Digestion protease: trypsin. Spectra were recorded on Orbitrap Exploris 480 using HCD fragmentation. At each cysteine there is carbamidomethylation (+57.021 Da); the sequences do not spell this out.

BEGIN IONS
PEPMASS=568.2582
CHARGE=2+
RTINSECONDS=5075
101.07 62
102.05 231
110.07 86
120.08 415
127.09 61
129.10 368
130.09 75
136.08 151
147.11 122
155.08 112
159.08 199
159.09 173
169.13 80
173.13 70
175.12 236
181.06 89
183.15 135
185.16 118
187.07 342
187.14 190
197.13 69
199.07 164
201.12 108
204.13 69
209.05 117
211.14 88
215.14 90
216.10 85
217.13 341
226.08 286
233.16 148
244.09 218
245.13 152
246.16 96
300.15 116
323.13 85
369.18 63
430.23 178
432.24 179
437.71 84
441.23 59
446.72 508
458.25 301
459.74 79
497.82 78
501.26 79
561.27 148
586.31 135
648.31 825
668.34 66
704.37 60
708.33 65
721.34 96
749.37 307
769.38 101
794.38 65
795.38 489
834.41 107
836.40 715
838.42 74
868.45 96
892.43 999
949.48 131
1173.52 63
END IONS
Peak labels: 102.05 is a1 | 120.08 is immonium F | 159.09 is immonium W | 175.12 is y1 | 216.10 is a2 | 217.13 is int PF-CO | 226.08 is b2-H2O | 244.09 is b2 | 245.13 is int PF | 246.16 is y2 | 323.13 is b3-H2O | 432.24 is y3 | 437.71 is y7-H2O(2+) | 446.72 is y7(2+) | 561.27 is y4 | 648.31 is y5 | 795.38 is y6 | 892.43 is y7
Top candidate: ENPFSEWAR 90%
Modifications: none; Mass error: -6.7 ppm; Matched intensity: 47%; Measured neutral mass: 1134.502 Da
Another precursor seems to contribute: EIRPGDTVWFAPGEK, 3+, precursor 567.96. Ions: 147.11 is y1 | 430.23 is y4 | 501.26 is y5 | 668.34 is b6 | 769.38 is b7 | 834.41 is y7 | 868.45 is b8